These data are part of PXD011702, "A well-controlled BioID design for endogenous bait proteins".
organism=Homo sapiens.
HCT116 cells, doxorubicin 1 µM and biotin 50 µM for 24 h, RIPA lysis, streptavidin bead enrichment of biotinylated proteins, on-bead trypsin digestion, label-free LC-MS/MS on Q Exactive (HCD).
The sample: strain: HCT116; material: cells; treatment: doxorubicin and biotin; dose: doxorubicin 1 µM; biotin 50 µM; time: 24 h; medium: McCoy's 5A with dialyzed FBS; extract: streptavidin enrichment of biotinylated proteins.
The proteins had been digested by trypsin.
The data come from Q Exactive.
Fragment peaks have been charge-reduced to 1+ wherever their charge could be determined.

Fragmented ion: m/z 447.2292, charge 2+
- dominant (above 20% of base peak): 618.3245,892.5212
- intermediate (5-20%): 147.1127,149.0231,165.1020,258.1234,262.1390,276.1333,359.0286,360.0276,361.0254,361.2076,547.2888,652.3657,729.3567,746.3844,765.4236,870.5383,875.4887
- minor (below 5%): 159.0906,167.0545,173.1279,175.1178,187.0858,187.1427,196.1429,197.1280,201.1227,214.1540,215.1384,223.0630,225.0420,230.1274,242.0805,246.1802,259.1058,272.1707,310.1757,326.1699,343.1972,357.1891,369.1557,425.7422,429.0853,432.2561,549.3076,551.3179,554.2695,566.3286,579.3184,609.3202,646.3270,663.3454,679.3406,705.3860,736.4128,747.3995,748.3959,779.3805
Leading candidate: FQAWVDK
Probability: 0.99
PTMs: none | Elemental formula: C43H60N10O11 | Calculated monoisotopic mass: 892.4443 Da | Error: -0.5 ppm | Bonds covered: 6 of 6 | Protein match: Paired amphipathic helix protein Sin3a (SIN3A, Q96ST3) | Protein's organism: Homo sapiens | Observed mass: 892.444 Da | Order not fixed by the main ion series: none
What each peak is:
147.1127 y1
159.0906 W immonium
258.1234 b2-H2O
259.1058 b2-NH3
262.1390 y2
276.1333 b2
343.1972 y3-H2O
357.1891 internal AWV
361.2076 y3
547.2888 y4
618.3245 y5
729.3567 y6-NH3
746.3844 y6